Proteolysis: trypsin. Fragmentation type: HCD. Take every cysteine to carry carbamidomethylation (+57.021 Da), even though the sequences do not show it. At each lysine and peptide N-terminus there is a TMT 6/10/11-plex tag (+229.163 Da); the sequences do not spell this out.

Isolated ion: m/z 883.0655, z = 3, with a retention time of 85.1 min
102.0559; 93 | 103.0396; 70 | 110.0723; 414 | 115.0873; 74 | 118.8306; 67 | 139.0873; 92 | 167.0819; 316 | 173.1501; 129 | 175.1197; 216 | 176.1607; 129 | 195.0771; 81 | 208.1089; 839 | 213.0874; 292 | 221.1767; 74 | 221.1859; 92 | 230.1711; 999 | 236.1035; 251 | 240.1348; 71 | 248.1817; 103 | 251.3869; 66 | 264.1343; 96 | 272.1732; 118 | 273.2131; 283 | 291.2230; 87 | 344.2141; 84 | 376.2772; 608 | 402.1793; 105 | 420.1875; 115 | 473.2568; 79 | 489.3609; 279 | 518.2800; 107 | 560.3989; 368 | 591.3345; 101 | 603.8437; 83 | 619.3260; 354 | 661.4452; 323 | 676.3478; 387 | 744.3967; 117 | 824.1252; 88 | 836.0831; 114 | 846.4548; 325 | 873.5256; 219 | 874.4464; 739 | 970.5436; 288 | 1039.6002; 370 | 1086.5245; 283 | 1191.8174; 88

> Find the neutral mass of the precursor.
The neutral mass is 2646.175 Da, from (m/z − 1.00728) × 3.

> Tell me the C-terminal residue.
K, that is, lysine.

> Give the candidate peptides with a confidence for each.
NSSTGPTPDCS(+79.97)PPS(+79.97)PDTALK (high)

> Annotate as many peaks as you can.
y1 (376.28) | y2 (489.36) | y3 (560.40) | y4 (661.45) | y6 (873.53) | b1 (344.21) | b3 (518.28) | b4 (619.33) | b5 (676.35) | b7 (874.45) | b9 (1086.52) | y8-H3PO4 (1039.60) | a4 (591.33) | a7 (846.45) | cleaved tag (230.17)

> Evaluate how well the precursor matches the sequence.
We calculate m/z 883.0637, so the error is +2.1 ppm.